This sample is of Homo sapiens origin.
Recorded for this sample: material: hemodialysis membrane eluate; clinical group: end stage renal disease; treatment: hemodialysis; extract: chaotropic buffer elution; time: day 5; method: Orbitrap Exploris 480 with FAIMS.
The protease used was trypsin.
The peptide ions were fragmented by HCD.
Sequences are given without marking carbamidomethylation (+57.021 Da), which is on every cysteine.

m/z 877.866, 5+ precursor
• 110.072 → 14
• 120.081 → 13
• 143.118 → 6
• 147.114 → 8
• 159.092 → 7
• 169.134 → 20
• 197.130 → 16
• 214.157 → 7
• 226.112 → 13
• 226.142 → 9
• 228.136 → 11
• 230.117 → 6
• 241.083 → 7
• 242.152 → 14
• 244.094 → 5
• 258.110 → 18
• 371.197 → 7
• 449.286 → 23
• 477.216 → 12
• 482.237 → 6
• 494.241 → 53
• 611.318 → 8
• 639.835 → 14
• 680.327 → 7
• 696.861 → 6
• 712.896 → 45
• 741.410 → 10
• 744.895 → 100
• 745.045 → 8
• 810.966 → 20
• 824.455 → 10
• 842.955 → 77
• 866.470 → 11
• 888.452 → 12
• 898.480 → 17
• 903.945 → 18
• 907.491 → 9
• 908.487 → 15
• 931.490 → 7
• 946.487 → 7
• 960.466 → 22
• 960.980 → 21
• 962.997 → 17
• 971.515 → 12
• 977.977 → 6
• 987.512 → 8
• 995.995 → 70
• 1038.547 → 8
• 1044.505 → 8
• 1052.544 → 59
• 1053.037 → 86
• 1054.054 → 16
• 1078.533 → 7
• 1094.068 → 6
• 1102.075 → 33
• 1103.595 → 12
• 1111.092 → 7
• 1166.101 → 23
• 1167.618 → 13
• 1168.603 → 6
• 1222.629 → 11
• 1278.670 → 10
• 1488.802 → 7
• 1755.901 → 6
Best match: VVLHPDFNIQNYNHDIALVQLQEPVPLGPHVM[+15.9949]PVCLPR
Confidence in the match: good, 90%
PTMs: oxidation on M32
Formula: C199H310N54O54S2
Theoretical neutral mass: 4384.2613 Da
Share of listed intensity explained: 69%
Cleavages seen: 16 of 37
Measured neutral mass: 4384.294 Da
Stretches of unproven order: V1-H4, P5-D15, P24-V25, P26-L27, P29-H30, P33-R38
Identified fragments:
y13++	744.895
b18++ isotope	1053.037
y15++	842.955
b17++	995.995
b18++	1052.544
y13-CH4SO++	712.896
b19++	1102.075
b4+	449.286
b20++	1166.101
b16++	960.466
int(PV-CO)	169.134
int(QE)	258.110
b15++	903.945
y16-H2O++	898.480
y17-NH3++	962.997
int(PV)	197.130
int(IQ)	242.152
Imm-H	110.072
y11++	639.835
Imm-F	120.081
y17++	971.515
y7+	888.452
b21++	1222.629
int(NI)	228.136
y6+	741.410
y16++	907.491
y8+	987.512
y10++	611.318
int(IQ-CO)	214.157
y13+	1488.802
int(QE-CO)	230.117